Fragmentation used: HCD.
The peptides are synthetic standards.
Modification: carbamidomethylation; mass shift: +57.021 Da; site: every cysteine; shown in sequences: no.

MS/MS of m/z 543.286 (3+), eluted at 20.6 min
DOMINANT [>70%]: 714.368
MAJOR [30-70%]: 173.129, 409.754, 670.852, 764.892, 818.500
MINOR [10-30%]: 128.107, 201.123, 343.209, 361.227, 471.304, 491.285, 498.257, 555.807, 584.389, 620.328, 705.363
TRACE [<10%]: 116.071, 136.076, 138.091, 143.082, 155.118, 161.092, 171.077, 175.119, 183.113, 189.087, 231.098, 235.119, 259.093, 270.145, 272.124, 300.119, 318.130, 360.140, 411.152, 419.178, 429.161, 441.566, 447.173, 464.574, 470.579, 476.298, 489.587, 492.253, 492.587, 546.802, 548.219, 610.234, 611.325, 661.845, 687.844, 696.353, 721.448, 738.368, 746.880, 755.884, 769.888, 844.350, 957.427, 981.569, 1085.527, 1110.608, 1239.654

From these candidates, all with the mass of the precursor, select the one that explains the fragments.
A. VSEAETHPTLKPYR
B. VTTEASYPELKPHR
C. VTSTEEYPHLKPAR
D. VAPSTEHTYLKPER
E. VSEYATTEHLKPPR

The answer is C. Matching b and y ions: 2 for A, 4 for B, 18 for C, 2 for D and 2 for E.

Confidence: 99%
What each peak is: 136.076 -> immonium Y; 161.092 -> internal TS-CO; 171.077 -> internal TS-H2O; 173.129 -> a(2); 175.119 -> y(1); 183.113 -> b(2)-H2O; 189.087 -> internal TS; 201.123 -> b(2); 231.098 -> internal TE; 235.119 -> internal PH; 259.093 -> internal EE; 270.145 -> b(3)-H2O; 300.119 -> internal STE-H2O; 318.130 -> internal STE; 343.209 -> y(3); 360.140 -> internal TEE; 361.227 -> y(6) 2+; 409.754 -> y(7) 2+; 419.178 -> internal TSTE; 447.173 -> internal STEE; 471.304 -> y(4); 476.298 -> internal PHLK; 491.285 -> y(8) 2+; 546.802 -> y(9)-H2O 2+; 555.807 -> y(9) 2+; 584.389 -> y(5); 611.325 -> y(10)-H2O 2+; 620.328 -> y(10) 2+; 661.845 -> y(11)-H2O 2+; 670.852 -> y(11) 2+; 705.363 -> y(12)-H2O 2+; 714.368 -> y(12) 2+; 721.448 -> y(6); 755.884 -> y(13)-H2O 2+; 764.892 -> y(13) 2+; 818.500 -> y(7); 981.569 -> y(8); 1110.608 -> y(9); 1239.654 -> y(10)